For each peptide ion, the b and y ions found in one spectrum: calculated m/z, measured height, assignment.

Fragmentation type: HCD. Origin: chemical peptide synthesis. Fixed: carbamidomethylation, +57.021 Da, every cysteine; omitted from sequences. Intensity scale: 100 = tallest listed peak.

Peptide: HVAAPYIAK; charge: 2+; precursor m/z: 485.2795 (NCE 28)
147.1128	17	y1
218.1499	25	y2
237.1346	59	b2
238.6344	4	b5++
308.1717	7	b3
320.1661	2	b6++
331.2340	7	y3
376.7081	3	b7++
379.2088	19	b4
476.2616	5	b5
494.2973	1	y4
591.3501	23	y5
639.3250	40	b6
662.3872	10	y6
733.4243	100	y7
752.4090	18	b7
823.4461	10	b8
832.4927	34	y8

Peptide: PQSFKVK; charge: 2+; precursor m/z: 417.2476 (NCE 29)
147.1128	61	y1
226.1186	60	b2
246.1812	23	y2
313.1506	16	b3
344.1949	7	b6++
374.2762	14	y3
460.2191	12	b4
521.3446	8	y4
588.3140	20	b5
608.3766	100	y5
687.3824	10	b6
736.4352	66	y6

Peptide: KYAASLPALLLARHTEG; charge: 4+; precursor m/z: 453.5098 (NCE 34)
205.0819	3	y2
224.1138	1	y6+++
292.1656	4	b2
306.1296	9	y3
363.2027	9	b3
392.2090	10	y7++
393.2278	87	y11+++
434.2398	16	b4
443.1885	8	y4
448.7511	17	y8++
505.2931	32	y9++
521.2719	100	b5
540.8116	39	y10++
579.3333	1	b16+++
589.3380	93	y11++
599.2896	13	y5
634.3559	26	b6
670.3267	46	y6
783.4108	60	y7
896.4948	40	y8
1009.5789	18	y9
1080.6160	12	y10

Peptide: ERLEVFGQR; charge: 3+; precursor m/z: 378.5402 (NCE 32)
143.5791	1	b2++
175.1190	43	y1
180.6031	1	y3++
254.1373	4	y4++
264.6425	1	b4++
286.1510	22	b2
303.1775	9	y2
360.1990	96	y3
399.2350	13	b3
480.2509	1	b8++
507.2674	63	y4
528.2776	100	b4
606.3358	5	y5
627.3461	22	b5
774.4145	1	b6

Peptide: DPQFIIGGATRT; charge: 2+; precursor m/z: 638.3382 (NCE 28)
120.0655	1	y1
213.0870	8	b2
276.1666	3	y2
338.1928	1	y7++
341.1456	33	b3
377.2143	5	y3
448.2514	4	y4
468.2691	1	y9++
488.2140	61	b4
505.2729	19	y5
532.2984	3	y10++
562.2944	94	y6
578.8091	4	b11++
580.8248	16	y11++
601.2980	46	b5
675.3784	100	y7
714.3821	16	b6
771.4036	5	b7
788.4625	73	y8
828.4250	1	b8
899.4622	1	b9
935.5309	42	y9
1063.5895	8	y10